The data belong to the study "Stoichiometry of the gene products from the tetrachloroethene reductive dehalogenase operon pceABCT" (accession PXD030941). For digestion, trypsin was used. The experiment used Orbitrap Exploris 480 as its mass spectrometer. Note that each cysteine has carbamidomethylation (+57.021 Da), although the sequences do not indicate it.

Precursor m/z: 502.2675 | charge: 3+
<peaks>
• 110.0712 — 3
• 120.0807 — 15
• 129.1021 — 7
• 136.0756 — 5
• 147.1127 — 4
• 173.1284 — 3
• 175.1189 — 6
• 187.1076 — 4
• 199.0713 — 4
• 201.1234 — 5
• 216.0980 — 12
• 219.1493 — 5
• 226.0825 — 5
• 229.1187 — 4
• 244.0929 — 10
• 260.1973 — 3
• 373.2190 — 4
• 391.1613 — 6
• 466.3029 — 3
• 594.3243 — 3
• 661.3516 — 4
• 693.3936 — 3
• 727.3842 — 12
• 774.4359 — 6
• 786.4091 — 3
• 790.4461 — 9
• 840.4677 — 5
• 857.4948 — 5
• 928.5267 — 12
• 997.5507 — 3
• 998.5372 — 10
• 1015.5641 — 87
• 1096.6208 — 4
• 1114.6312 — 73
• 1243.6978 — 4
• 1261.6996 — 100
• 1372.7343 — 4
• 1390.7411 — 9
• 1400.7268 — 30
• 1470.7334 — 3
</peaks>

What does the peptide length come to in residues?
Residue count: 13.

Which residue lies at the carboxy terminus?
Arginine, R.

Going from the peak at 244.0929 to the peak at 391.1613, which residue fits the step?
gap=147.0684; residue=phenylalanine (F); residue mass=147.0684

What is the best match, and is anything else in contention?
NEFVSAISQRPTR - confident, 99%

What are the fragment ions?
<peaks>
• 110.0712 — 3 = unknown
• 120.0807 — 15 = imm(F)
• 129.1021 — 7 = unknown
• 136.0756 — 5 = unknown
• 147.1127 — 4 = unknown
• 173.1284 — 3 = internal IS-CO
• 175.1189 — 6 = y1
• 187.1076 — 4 = internal VS
• 199.0713 — 4 = unknown
• 201.1234 — 5 = internal IS
• 216.0980 — 12 = a2
• 219.1493 — 5 = unknown
• 226.0825 — 5 = b2-H2O
• 229.1187 — 4 = unknown
• 244.0929 — 10 = b2
• 260.1973 — 3 = unknown
• 373.2190 — 4 = y3
• 391.1613 — 6 = b3
• 466.3029 — 3 = unknown
• 594.3243 — 3 = unknown
• 661.3516 — 4 = unknown
• 693.3936 — 3 = unknown
• 727.3842 — 12 = y6-NH3
• 774.4359 — 6 = unknown
• 786.4091 — 3 = unknown
• 790.4461 — 9 = unknown
• 840.4677 — 5 = y7-NH3
• 857.4948 — 5 = y7
• 928.5267 — 12 = y8
• 997.5507 — 3 = y9-H2O
• 998.5372 — 10 = y9-NH3
• 1015.5641 — 87 = y9
• 1096.6208 — 4 = y10-H2O
• 1114.6312 — 73 = y10
• 1243.6978 — 4 = y11-H2O
• 1261.6996 — 100 = y11
• 1372.7343 — 4 = y12-H2O
• 1390.7411 — 9 = y12
• 1400.7268 — 30 = unknown
• 1470.7334 — 3 = unknown
</peaks>